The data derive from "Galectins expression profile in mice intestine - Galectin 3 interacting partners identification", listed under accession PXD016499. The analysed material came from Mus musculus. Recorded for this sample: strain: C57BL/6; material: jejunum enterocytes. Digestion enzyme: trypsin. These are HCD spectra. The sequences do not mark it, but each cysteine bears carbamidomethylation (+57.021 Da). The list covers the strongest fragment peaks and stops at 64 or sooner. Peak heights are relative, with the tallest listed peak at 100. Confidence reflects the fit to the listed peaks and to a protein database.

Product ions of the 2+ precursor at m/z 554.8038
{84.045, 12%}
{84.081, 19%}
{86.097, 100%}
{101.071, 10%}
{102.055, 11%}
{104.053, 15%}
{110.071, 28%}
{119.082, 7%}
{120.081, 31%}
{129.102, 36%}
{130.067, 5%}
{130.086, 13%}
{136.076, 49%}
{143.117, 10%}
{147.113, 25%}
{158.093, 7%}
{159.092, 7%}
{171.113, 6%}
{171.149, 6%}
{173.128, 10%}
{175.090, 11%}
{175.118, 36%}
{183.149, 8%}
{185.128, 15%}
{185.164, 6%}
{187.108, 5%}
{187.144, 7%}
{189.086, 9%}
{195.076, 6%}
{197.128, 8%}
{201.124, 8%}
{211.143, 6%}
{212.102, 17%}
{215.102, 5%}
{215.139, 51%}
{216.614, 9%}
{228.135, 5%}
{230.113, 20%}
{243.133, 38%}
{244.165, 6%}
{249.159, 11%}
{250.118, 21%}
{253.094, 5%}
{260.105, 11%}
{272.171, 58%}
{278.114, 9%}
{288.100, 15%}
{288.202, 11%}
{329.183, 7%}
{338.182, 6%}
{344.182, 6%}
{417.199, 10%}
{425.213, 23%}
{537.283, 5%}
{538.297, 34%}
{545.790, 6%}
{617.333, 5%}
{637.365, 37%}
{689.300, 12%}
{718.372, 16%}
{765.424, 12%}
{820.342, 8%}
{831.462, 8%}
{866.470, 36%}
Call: LETQVLSYR (prob. 0.99)
Modified residues: none
Error: +0.6 ppm
Matched intensity: 51%
Bond coverage: 7 of 8
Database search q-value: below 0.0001
Protein: Alpha-1B-glycoprotein (A1bg, Q19LI2)
Location: 72-80
Organism: Mus musculus
Measured neutral mass: 1107.593 Da
Order taken from the database: L1-E2
Assignments:
mz,ion
84.045,immonium E-H2O
86.097,immonium L/I
101.071,immonium Q
102.055,immonium E
136.076,immonium Y
158.093,y1-NH3
173.128,int. LS-CO
175.118,y1
201.124,int. LS
212.102,int. TQ-H2O
215.139,a2
228.135,int. QV
230.113,int. TQ
243.133,b2
329.183,int. TQV
338.182,y2
344.182,b3
425.213,y3
538.297,y4
637.365,y5
765.424,y6
866.470,y7